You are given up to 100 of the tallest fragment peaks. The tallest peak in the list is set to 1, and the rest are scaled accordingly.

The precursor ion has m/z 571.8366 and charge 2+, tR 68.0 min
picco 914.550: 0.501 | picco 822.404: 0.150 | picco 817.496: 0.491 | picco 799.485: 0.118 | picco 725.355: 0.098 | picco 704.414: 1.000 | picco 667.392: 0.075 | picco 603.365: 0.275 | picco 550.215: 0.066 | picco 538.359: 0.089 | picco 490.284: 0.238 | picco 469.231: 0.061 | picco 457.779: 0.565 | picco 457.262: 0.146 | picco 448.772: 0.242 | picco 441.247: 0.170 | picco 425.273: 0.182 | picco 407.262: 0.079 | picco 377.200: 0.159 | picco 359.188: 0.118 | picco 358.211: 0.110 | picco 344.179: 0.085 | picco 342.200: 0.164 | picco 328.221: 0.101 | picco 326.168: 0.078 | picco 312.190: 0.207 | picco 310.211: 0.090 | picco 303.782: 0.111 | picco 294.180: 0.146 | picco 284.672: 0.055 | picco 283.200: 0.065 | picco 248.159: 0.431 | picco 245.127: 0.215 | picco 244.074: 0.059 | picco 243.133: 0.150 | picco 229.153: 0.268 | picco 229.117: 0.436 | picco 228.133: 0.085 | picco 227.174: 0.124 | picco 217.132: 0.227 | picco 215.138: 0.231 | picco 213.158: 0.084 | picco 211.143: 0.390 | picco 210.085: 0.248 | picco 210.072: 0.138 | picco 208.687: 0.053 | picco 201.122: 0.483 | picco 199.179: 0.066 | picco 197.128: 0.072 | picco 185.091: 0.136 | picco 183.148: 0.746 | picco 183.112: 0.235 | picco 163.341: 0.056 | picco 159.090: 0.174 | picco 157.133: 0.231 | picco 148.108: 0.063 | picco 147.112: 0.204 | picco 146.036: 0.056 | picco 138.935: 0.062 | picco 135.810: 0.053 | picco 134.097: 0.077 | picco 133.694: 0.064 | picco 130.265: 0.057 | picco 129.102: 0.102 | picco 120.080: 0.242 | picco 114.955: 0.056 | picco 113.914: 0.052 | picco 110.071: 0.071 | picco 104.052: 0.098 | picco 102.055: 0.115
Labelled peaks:
m/z 147.112: y1 +K
m/z 248.159: y2 +T
m/z 377.200: y3 +E
m/z 490.284: y4 +L
m/z 603.365: y5 +L
m/z 704.414: y6 +T
m/z 817.496: y7 +L
m/z 914.550: y8 +P
m/z 457.779: y8²⁺
m/z 229.117: b2 +LD
m/z 326.168: b3 +P
m/z 129.102: y1-H2O
m/z 359.188: y3-H2O
m/z 799.485: y7-H2O
m/z 448.772: y8-H2O²⁺
m/z 201.122: a2
m/z 183.148: int. PL-CO
m/z 197.128: int. LT-H2O
m/z 199.179: int. LL-CO
m/z 211.143: int. PL
m/z 215.138: int. LT
m/z 227.174: int. LL
m/z 243.133: int. LE
m/z 294.180: int. PLT-H2O
m/z 310.211: int. LTL-H2O
m/z 312.190: int. PLT
m/z 328.221: int. LTL
m/z 344.179: int. LET
m/z 425.273: int. PLTL
m/z 457.262: int. TLLE
m/z 538.359: int. PLTLL
m/z 102.055: immonium E
Candidate: LDPLTLLETK
Conf.: 0.99
Not ruled out: none close
Mods: none; Elemental formula: C52H91N11O17; Calculated monoisotopic mass: 1141.6594 Da; Error: -0.7 ppm; Stretches of unproven order: L1-D2

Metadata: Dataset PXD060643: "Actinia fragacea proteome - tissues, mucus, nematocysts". The sample is from Actinia fragacea. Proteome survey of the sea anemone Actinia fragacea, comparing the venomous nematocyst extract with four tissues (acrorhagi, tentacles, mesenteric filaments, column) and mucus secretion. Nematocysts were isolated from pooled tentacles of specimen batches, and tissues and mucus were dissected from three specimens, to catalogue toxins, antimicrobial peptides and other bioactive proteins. Digest: trypsin. The instrument was Q Exactive HF, and the fragmentation method was HCD.